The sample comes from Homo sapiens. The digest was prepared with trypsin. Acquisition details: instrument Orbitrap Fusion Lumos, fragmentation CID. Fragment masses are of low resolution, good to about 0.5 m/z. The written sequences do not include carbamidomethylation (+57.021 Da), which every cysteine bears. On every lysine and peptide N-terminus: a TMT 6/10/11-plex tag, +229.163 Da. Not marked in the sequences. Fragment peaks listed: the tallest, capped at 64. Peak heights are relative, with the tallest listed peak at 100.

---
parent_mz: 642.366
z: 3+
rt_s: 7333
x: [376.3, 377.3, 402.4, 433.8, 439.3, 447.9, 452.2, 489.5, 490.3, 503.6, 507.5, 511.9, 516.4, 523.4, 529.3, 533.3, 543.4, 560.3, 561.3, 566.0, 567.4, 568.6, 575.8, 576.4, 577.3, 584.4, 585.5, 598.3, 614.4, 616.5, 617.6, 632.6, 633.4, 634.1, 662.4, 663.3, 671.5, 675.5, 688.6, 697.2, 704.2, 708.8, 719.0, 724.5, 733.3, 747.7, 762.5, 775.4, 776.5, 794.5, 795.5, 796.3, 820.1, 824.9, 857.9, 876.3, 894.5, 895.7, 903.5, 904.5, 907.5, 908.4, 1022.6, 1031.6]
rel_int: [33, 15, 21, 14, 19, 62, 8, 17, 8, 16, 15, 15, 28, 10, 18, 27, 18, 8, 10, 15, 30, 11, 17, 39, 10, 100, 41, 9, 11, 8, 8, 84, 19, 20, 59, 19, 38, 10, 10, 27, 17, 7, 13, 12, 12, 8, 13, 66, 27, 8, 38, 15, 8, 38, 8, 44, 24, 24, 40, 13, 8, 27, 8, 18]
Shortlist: {"QLIPNVQQLEMNLR": "99%"}
Modified residues: only the fixed ones
Elemental formula: C81[13C]4H146N23[15N]O24S
Theoretical neutral mass: 1924.0767 Da
Bonds covered: 9 of 13
Neutral mass: 1924.076 Da
Specificity: one end was not made by the enzyme
Stretches of unproven order: Q1-I3, P4-N5, N12-L13
Ions assigned:
402.4  y3
452.2  y7^2
511.9  b7^2
516.4  y8^2
533.3  y4
566.0  y9^2
575.8  b8^2
584.4  b3
585.5  b3 iso1
632.6  b9^2
662.4  y5
663.3  y5 iso1
671.5  y11^2
697.2  b10^2
762.5  b11^2
775.4  y6
776.5  y6 iso1
795.5  b5
796.3  b5 iso1
876.3  b13^2
894.5  b6
903.5  y7
904.5  y7 iso1
1022.6  b7
1031.6  y8